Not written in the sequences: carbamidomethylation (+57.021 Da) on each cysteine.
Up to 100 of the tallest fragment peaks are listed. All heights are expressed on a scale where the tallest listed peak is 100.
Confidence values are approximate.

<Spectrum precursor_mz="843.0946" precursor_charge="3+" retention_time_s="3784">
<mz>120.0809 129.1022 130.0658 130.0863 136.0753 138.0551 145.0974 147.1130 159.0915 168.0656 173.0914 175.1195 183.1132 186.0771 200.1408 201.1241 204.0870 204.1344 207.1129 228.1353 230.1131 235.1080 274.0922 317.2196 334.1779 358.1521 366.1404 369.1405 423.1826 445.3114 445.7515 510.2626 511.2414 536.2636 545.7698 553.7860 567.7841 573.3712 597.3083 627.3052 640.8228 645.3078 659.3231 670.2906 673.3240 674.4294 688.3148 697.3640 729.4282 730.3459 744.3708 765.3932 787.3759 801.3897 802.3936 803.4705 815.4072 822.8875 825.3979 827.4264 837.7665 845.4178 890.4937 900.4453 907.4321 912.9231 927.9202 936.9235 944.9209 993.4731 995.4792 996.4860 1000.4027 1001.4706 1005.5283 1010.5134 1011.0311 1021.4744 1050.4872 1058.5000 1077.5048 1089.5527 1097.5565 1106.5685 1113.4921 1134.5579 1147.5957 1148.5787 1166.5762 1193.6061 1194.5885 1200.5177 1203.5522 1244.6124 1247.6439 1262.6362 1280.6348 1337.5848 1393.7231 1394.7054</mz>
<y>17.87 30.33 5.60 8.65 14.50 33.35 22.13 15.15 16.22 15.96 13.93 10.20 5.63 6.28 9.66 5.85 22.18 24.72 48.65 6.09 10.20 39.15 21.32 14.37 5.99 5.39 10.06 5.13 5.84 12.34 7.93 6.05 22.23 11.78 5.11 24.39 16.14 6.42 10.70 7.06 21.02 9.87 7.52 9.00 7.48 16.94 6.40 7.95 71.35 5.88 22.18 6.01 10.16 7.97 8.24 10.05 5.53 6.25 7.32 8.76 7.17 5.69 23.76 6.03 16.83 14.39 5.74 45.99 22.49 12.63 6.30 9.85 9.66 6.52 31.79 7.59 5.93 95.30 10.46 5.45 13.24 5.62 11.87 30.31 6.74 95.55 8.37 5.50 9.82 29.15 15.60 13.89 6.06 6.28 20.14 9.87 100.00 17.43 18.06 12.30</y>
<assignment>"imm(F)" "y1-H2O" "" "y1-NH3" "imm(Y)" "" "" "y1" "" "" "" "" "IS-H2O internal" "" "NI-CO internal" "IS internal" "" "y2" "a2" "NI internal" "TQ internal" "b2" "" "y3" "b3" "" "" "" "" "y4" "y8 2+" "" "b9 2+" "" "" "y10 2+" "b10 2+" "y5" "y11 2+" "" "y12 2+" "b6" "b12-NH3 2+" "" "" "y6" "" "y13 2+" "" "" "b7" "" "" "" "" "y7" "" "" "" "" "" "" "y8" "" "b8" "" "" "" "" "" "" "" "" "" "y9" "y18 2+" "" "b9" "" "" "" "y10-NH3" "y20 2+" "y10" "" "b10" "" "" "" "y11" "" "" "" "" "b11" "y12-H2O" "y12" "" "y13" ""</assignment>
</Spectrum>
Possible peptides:
  SFVSSHVYNIISSTDSETQKLGK	0.99
PTMs: none
Calculated monoisotopic mass: 2526.2602 Da
Intensity explained: 58%
Cleavages seen: 20 of 22
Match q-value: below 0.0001
Protein match: Vitellogenin domain-containing protein (pum2, A0A8C4GTF6)
Location: 558-580
Protein's organism: Dicentrarchus labrax

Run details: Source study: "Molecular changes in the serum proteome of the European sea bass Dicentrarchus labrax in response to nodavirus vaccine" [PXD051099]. The biological material was derived from Dicentrarchus labrax. The digesting enzyme was trypsin. The instrument in this experiment was Orbitrap Exploris 480.